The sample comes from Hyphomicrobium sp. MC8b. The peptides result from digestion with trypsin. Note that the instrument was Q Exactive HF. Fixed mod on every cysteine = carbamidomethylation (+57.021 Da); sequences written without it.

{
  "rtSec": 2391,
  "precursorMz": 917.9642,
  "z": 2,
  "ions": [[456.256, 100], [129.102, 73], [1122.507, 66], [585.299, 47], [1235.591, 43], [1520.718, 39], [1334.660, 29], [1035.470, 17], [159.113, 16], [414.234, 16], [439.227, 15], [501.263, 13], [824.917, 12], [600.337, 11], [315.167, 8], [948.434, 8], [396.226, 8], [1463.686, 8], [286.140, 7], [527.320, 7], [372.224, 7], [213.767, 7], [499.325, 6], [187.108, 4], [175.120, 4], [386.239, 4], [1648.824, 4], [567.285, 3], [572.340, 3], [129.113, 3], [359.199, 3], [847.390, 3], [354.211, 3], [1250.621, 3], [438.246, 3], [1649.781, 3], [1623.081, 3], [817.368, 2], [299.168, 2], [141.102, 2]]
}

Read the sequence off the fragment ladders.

At charge 2+, a precursor m/z of 917.9642 gives a neutral mass of 1833.914 Da.

y series read C-terminus first; origin at water plus a proton (19.018):
y1 175.120: +156.102 = R
y3 359.199: +184.079 = tentatively P + S, order unknown
y4 456.256: +97.057 = P
y5 585.299: +129.043 = E
y7 847.390: +262.091 = tentatively D + F, or M + M, order unknown
y8 948.434: +101.044 = T
y9 1035.470: +87.036 = S
y10 1122.507: +87.037 = S
y11 1235.591: +113.084 = L/I
y12 1334.660: +99.069 = V
y13 1463.686: +129.026 = E
y14 1520.718: +57.032 = G
y15 1648.824: +128.106 = K
Last y ion to whole peptide (MH+): 186.10 = tentatively W, or S + V, order unknown

b ions in order from the N-terminus, measured from a proton (1.007):
b2 187.108: +186.101 = tentatively S + V, order unknown
b4 372.224: +185.116 = tentatively G + K, order unknown
b5 501.263: +129.039 = E
b6 600.337: +99.074 = V
b(n) 1250.621: +650.284 = an open gap

From these steps alone: [186.101 Da]KGEVLSST[262.091 Da]EP[184.079 Da]R. L = Leu or Ile.

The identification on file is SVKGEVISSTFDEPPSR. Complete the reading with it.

186.101 = SV (calculated 186.100)
262.091 = FD (calculated 262.095)
184.079 = PS (calculated 184.085)
Calculated mass 1833.911 Da; observed 1833.914 Da.

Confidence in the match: firm
Interpreted peaks: 175.120 [y1], 359.199 [y3], 456.256 [y4], 585.299 [y5], 847.390 [y7], 948.434 [y8], 1035.470 [y9], 1122.507 [y10], 1235.591 [y11], 1334.660 [y12], 1463.686 [y13], 1520.718 [y14], 1648.824 [y15], 824.917 [y15^2+], 187.108 [b2], 372.224 [b4], 501.263 [b5], 600.337 [b6], 1250.621 [b12], 438.246 [y4-18], 439.227 [y4-17], 567.285 [y5-18], 354.211 [b4-18], 159.113 [a2], 572.340 [a6], 286.140 [internal-GEV], 315.167 [internal-KGE], 414.234 [internal-VKGE], 129.113 [Imm-R]